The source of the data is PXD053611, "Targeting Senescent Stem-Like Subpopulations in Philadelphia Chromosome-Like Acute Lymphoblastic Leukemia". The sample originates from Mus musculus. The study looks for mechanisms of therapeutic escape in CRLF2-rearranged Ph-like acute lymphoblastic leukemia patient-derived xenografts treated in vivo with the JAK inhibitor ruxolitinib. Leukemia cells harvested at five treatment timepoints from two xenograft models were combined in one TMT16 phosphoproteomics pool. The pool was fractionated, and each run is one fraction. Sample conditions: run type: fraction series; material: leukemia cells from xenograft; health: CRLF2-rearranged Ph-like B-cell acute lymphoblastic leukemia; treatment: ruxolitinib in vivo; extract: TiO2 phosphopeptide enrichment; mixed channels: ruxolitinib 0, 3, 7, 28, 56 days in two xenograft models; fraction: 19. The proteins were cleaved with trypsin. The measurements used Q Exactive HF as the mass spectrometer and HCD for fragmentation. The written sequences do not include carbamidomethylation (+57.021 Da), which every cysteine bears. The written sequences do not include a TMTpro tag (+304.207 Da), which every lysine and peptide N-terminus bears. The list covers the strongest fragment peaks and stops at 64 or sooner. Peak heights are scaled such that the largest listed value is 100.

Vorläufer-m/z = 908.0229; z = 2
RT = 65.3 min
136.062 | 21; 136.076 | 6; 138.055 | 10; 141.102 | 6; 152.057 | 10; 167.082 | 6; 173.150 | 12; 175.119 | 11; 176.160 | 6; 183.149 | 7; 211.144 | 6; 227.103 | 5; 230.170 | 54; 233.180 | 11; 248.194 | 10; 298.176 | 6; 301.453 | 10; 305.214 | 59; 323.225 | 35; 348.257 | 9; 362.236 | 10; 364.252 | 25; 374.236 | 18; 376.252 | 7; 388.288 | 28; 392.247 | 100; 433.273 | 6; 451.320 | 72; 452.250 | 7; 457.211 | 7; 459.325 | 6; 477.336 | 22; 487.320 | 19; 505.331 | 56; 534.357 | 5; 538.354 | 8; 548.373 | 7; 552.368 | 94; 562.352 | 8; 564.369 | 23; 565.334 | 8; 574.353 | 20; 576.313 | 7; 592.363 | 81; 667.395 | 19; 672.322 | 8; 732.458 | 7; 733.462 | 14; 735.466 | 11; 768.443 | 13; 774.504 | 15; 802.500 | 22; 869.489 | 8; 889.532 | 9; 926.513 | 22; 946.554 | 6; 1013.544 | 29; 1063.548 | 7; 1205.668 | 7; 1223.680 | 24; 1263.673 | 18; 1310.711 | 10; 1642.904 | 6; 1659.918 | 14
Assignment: SLSPLSGTTDTK (confidence 99%)
Mods: only the fixed ones | Formula: C66[13C]14H137N15[15N]4O27 | Error: +1.7 ppm | Matched intensity: 66% | From protein: Apoptotic chromatin condensation inducer in the nucleus (Acin1, Q9JIX8) | Residues: 477-488 | Observed mass: 1814.031 Da | Residues the ladder does not order: P4-L5
Identified fragments: int PL-CO = 183.149, int PL = 211.144, int LSP = 298.176, tag ion = 305.214, a1 = 364.252, b1 = 392.247, y1 = 451.320, a2 = 477.336, b2-H2O = 487.320, b2 = 505.331, y2-H2O = 534.357, y2 = 552.368, a3 = 564.369, b3-H2O = 574.353, b3 = 592.363, y3 = 667.395, y4 = 768.443, a5 = 774.504, b5 = 802.500, y5 = 869.489, b6 = 889.532, y6 = 926.513, b7 = 946.554, y7 = 1013.544, y9-H2O = 1205.668, y9 = 1223.680, b10 = 1263.673, y10 = 1310.711